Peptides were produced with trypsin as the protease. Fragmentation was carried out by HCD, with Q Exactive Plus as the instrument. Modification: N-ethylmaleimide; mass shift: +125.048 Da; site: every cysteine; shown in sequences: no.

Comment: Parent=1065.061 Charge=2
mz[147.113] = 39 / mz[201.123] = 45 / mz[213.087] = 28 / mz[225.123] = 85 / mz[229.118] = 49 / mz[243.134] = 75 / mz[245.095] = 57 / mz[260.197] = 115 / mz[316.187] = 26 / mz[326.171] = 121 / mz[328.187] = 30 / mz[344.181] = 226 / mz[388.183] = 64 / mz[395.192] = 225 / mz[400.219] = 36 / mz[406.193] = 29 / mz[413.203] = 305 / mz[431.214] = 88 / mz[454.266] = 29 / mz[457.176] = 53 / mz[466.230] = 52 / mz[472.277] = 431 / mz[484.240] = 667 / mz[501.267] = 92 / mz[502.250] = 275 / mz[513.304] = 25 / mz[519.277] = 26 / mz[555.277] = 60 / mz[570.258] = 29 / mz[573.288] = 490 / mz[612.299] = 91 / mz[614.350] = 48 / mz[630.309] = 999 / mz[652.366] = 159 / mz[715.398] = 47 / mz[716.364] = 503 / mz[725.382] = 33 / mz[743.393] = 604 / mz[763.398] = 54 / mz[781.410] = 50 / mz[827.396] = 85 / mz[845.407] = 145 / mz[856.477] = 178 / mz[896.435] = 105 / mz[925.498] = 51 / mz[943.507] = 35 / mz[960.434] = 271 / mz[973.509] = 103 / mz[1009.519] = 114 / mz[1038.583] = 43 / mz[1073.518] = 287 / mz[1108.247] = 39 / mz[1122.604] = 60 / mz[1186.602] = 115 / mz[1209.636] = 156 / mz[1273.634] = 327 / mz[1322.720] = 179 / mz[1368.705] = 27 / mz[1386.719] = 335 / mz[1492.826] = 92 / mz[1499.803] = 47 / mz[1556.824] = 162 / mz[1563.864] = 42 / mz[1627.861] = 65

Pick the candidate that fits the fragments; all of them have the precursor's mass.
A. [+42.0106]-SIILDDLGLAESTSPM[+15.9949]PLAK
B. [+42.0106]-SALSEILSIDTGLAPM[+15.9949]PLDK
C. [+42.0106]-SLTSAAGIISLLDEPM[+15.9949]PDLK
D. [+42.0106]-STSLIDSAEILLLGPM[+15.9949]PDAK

Answer: C, [+42.0106]-SLTSAAGIISLLDEPM[+15.9949]PDLK. Ion types: b and y; matched: 2 for A, 3 for B, 22 for C and 2 for D.

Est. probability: 0.99
Peak labels: 147.113 = y1, 260.197 = y2, 472.277 = y4, 716.364 = y6, 845.407 = y7, 960.434 = y8, 1073.518 = y9, 1186.602 = y10, 1273.634 = y11, 1386.719 = y12, 1499.803 = y13, 1556.824 = y14, 1627.861 = y15, 243.134 = b2, 344.181 = b3, 431.214 = b4, 502.250 = b5, 573.288 = b6, 630.309 = b7, 743.393 = b8, 856.477 = b9, 943.507 = b10, 454.266 = y4-18, 652.366 = y6-64, 781.410 = y7-64, 827.396 = y7-18, 896.435 = y8-64, 1009.519 = y9-64, 1122.604 = y10-64, 1209.636 = y11-64, 1322.720 = y12-64, 1368.705 = y12-18, 1492.826 = y14-64, 1563.864 = y15-64, 225.123 = b2-18, 326.171 = b3-18, 413.203 = b4-18, 484.240 = b5-18, 555.277 = b6-18, 612.299 = b7-18, 725.382 = b8-18, 925.498 = b10-18, 1038.583 = b11-18, 316.187 = a3, 715.398 = a8, 201.123 = int. IS, 213.087 = int. PD, 229.118 = int. LD, 245.095 = int. PM[+15.9949], 457.176 = int. PM[+15.9949]PD, 570.258 = int. PM[+15.9949]PDL